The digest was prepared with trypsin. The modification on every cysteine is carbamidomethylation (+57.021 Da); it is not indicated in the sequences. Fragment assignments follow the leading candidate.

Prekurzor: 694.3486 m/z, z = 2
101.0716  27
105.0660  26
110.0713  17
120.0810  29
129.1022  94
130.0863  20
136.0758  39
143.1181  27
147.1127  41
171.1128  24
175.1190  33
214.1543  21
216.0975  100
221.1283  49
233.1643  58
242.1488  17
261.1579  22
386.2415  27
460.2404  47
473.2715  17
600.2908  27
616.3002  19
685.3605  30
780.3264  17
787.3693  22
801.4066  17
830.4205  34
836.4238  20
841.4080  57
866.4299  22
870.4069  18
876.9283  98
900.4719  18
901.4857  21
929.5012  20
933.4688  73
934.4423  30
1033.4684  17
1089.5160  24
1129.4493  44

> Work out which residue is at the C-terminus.
That is lysine (K).

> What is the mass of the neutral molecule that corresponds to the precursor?
Neutral mass: 1386.683 Da; formula: (m/z − 1.00728) × 2.

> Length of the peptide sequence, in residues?
Residues: 13.

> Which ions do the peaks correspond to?
147.1127 → y1 +K
386.2415 → y4 +PAA
473.2715 → y5 +S
830.4205 → y8 +DEL
929.5012 → y9 +V
1089.5160 → y10 +C
171.1128 → b2 +VA
129.1022 → y1-H2O
130.0863 → y1-NH3
600.2908 → y11-H2O^2
143.1181 → a2
101.0716 → imm. Q

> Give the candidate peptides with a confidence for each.
1. VAQCVDELSPAAK - near certain

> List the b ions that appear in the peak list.
b2.